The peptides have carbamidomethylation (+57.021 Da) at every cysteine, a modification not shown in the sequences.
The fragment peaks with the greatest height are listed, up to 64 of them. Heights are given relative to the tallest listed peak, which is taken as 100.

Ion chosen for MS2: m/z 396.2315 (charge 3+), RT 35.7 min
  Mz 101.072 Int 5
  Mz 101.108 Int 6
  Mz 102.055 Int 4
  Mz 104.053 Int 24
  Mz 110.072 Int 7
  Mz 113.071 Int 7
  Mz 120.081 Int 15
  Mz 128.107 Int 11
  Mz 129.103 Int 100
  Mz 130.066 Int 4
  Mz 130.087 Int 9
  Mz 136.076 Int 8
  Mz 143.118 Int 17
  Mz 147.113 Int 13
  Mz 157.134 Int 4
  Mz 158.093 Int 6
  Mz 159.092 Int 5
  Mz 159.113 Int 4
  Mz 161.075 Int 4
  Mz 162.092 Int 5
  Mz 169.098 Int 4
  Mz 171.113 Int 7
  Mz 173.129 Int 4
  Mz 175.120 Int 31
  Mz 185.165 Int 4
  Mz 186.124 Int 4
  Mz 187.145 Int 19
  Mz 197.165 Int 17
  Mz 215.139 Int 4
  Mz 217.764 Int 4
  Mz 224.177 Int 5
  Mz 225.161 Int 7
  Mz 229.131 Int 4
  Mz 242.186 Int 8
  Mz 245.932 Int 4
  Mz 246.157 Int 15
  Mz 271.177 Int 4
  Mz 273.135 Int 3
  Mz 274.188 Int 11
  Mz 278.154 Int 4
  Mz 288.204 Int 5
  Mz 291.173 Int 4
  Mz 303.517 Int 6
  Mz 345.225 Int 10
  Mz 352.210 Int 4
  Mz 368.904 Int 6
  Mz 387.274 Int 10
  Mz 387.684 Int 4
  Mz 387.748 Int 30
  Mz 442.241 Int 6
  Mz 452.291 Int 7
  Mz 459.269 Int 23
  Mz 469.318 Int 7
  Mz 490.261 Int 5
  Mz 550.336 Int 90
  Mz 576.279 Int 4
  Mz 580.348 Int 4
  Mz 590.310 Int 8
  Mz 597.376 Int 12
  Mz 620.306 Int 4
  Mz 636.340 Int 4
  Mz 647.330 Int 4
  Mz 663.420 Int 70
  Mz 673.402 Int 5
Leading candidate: KLINAGMNVAR - confident
Modified residues: none; Chemical formula: C50H91N17O14S; Theoretical neutral mass: 1185.6652 Da; Share of listed intensity explained: 25%; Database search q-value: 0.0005; Protein match: Pyruvate kinase (pyk, A0ABT6TFE9); Measured neutral mass: 1185.673 Da; Residues whose order the peaks leave open: K1-L2, I3-N4
Annotation: a1 = 101.11; Imm-M = 104.05; y1-NH3 = 158.09; y1 = 175.12; b2-H2O = 224.18; b2-NH3 = 225.16; y2-NH3 = 229.13; b2 = 242.19; y2 = 246.16; y3 = 345.23; y4-NH3 = 442.24; b4-NH3 = 452.29; y4 = 459.27; b4 = 469.32; b6-NH3 = 580.35; y5 = 590.31; b6 = 597.38; y6 = 647.33

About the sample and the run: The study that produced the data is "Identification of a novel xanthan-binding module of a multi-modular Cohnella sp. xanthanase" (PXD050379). The biological material was derived from Cohnella sp. Conditions of this sample: strain: 56 VKM B-36720; genome: JAZDQE000000000; material: culture supernatant (secretome); extract: in-gel tryptic digest. The proteins were cleaved with trypsin. MS2 spectra: HCD, acquired on Q Exactive HF.